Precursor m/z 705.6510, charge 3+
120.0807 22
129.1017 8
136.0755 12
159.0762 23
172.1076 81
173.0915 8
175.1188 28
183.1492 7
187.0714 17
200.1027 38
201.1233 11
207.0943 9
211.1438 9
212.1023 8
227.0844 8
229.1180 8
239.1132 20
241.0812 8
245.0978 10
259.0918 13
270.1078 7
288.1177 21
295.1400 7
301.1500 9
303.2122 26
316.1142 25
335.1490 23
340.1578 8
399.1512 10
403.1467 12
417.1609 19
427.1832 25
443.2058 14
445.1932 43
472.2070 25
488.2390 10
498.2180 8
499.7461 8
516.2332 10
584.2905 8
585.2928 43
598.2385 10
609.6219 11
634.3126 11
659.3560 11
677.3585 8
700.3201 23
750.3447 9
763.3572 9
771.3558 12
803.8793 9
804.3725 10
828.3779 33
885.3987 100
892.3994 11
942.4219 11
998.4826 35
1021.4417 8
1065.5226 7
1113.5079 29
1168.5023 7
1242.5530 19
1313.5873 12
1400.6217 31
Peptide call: (+57.02)-AATGEEVSAEDLGGADLHC(+57.02)R
ID confidence: 0.70
Lower-ranked matches: anything else (0.30)
Neutral mass: 2113.931 Da
Fragment matches:
120.0807 22 ?
129.1017 8 ?
136.0755 12 ?
159.0762 23 int. TG
172.1076 81 a2
173.0915 8 int. AT
175.1188 28 y1
183.1492 7 ?
187.0714 17 int. GE
200.1027 38 b2
201.1233 11 int. EV-CO
207.0943 9 ?
211.1438 9 ?
212.1023 8 ?
227.0844 8 ?
229.1180 8 int. EV
239.1132 20 ?
241.0812 8 int. EE-H2O
245.0978 10 ?
259.0918 13 int. EE
270.1078 7 int. TGE-H2O
288.1177 21 int. TGE
295.1400 7 ?
301.1500 9 b3
303.2122 26 ?
316.1142 25 int. GEE
335.1490 23 y2
340.1578 8 b4-H2O
399.1512 10 ?
403.1467 12 int. SAED
417.1609 19 int. TGEE
427.1832 25 ?
443.2058 14 y8++
445.1932 43 int. EEVS
472.2070 25 y3
488.2390 10 ?
498.2180 8 ?
499.7461 8 y9++
516.2332 10 ?
584.2905 8 ?
585.2928 43 y4
598.2385 10 ?
609.6219 11 ?
634.3126 11 ?
659.3560 11 ?
677.3585 8 ?
700.3201 23 y5
750.3447 9 y14++
763.3572 9 ?
771.3558 12 y6
803.8793 9 ?
804.3725 10 ?
828.3779 33 y7
885.3987 100 y8
892.3994 11 ?
942.4219 11 ?
998.4826 35 y9
1021.4417 8 ?
1065.5226 7 ?
1113.5079 29 y10
1168.5023 7 ?
1242.5530 19 y11
1313.5873 12 y12
1400.6217 31 y13

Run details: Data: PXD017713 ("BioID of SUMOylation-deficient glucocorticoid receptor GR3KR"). Organism(s): Homo sapiens. Proteolytic enzyme: trypsin. Run on LTQ Orbitrap Elite, fragmented with HCD.